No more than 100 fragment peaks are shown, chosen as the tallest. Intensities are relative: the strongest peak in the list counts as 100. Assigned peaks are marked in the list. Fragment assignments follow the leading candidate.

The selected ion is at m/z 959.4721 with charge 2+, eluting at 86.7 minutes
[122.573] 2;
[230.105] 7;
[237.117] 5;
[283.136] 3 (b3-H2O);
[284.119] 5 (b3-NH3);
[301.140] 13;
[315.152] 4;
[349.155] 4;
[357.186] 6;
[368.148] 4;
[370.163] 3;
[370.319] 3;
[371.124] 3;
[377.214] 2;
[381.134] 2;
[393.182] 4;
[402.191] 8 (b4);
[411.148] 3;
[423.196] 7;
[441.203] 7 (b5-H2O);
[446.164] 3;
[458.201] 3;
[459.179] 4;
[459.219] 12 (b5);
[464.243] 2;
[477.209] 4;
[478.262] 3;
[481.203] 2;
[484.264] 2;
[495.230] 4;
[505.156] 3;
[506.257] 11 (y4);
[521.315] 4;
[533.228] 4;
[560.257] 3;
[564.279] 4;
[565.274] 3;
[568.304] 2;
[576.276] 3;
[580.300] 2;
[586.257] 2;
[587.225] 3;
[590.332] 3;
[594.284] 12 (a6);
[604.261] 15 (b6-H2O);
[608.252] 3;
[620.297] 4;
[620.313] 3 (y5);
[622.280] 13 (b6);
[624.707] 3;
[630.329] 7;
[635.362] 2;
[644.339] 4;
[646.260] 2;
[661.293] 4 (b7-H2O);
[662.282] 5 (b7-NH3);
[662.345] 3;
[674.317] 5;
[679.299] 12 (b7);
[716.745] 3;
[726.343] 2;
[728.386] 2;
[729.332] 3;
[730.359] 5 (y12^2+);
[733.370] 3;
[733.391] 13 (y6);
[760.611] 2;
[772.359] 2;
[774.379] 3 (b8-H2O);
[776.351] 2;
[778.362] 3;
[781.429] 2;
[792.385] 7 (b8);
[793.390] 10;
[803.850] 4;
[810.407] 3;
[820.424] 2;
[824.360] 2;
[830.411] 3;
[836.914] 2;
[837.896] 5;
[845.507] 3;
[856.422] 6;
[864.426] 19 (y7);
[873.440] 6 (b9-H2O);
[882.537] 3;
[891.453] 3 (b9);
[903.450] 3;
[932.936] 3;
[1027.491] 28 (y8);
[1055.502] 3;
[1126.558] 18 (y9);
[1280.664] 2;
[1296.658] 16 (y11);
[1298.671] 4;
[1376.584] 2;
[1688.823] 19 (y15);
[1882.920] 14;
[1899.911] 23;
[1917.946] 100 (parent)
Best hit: TQATGYGLVYMLNEMVK
Estimated probability: 99%
Chemical formula: C85H136N20O26S2 | Matched intensity: 54% | Bonds covered: 11 of 16 | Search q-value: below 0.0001 | Residues whose order the peaks leave open: T1-Q2, A3-T4, E14-K17

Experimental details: Digestion was done with trypsin.